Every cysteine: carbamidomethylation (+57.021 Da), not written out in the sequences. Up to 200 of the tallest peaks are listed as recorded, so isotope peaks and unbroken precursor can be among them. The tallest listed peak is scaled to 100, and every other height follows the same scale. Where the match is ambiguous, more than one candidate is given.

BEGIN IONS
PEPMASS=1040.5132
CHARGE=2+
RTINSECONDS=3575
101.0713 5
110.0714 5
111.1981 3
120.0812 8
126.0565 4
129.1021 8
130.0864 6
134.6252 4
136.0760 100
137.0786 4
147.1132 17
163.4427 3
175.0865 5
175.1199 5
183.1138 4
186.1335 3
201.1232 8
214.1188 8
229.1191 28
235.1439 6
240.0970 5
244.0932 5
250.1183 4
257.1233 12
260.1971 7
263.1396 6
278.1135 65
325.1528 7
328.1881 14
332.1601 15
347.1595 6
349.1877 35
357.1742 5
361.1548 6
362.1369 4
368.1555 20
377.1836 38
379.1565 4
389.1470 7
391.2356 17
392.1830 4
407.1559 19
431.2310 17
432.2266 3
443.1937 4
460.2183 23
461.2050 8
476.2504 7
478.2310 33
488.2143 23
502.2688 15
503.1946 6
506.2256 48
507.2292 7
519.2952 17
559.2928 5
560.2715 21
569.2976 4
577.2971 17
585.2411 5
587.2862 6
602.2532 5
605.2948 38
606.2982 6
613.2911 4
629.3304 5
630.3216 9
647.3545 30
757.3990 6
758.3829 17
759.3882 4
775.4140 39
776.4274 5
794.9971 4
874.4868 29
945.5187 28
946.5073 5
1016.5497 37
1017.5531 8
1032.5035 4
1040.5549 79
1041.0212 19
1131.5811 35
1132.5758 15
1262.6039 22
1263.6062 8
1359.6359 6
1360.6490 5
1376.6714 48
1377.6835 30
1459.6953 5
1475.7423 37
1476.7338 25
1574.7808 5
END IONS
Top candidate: GGYVEVVNMDAAVQQQMLK [0.99]
Mods: none | Formula: C89H146N24O29S2 | Calculated mass: 2079.0129 Da | Precursor error: -0.5 ppm | Intensity explained: 71% | From protein: Alanine aminotransferase 1 (GPT, P24298)
Identified fragments:
101.0713	imm Q
129.1021	y1-18
130.0864	y1-17
136.0760	imm Y
137.0786	imm Y 13C
147.1132	y1
201.1232	internal VE-28
214.1188	internal VN
229.1191	internal VE
235.1439	internal YV-28
250.1183	a3
257.1233	internal QQ
260.1971	y2
263.1396	internal YV
278.1135	b3
328.1881	internal VEV
349.1877	a4
357.1742	internal DAAV
377.1836	b4
389.1470	internal MDAA
391.2356	y3
392.1830	internal YVE
478.2310	a5
488.2143	b5-18
502.2688	y4-17
506.2256	b5
507.2292	b5 13C
519.2952	y4
577.2971	a6
587.2862	b6-18
605.2948	b6
606.2982	b6 13C
630.3216	y5-17
647.3545	y5
758.3829	y6-17
759.3882	y6-17 13C
775.4140	y6
874.4868	y7
945.5187	y8
1016.5497	y9
1017.5531	y9 13C
1131.5811	y10
1132.5758	y10 13C
1359.6359	y12-17
1360.6490	y12-17 13C
1376.6714	y12
1377.6835	y12 13C
1475.7423	y13
1476.7338	y13 13C
1574.7808	y14

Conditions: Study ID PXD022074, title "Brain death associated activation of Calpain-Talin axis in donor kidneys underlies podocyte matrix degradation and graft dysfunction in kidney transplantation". Biological source: Homo sapiens. Conditions of this sample: run type: fraction series; material: kidney cortex biopsy, pooled; fraction: gel slice 13. Proteolysis: trypsin. Source instrument: Q Exactive HF.